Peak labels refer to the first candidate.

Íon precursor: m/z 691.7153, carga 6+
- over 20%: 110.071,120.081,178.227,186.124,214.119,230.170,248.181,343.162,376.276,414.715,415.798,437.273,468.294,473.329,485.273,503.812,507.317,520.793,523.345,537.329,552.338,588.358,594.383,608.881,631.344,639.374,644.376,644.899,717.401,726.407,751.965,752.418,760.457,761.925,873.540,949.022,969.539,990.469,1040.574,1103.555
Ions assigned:
y1 +K[TMT6plex] 376.276
y2 +P 473.329
y3^2 +K[TMT6plex] 415.798
y6^2 +ETD 588.358
y7^2 +I 644.899
y9^2 +TI 751.965
b7^2 537.329
b9^2 +FG 639.374
b11^2 +SS 726.407
b12^2 +A 761.925
b11-H2O^2 717.401
imm(F) 120.081
intact tag 230.170
Potential peptides:
#1 [TMT6plex]-K[TMT6plex]APGFGGFGSSAVSGGSTAAM[Oxidation]ITETIIETDK[TMT6plex]PK[TMT6plex], probability 90%
Molecular formula: C172[13C]16H306N40[15N]4O57S
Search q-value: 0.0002
Measured neutral mass: 4144.248 Da
Order not shown by the fragments: K1-G7, F8-G9, V13-E24, T25-I26, E28-D30

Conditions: Species: Mus musculus. Conditions of this sample: strain: mouse embryonic fibroblasts; material: cells; medium: 25 mM glucose medium; extract: Fe-NTA phosphopeptide enrichment; mixed genotypes: IRE1 knockout and IRE1 knockout with IRE1-HA re-expression. Protein digestion was performed with trypsin. The mass spectrometer used was Orbitrap Fusion Lumos, with HCD as the fragmentation method.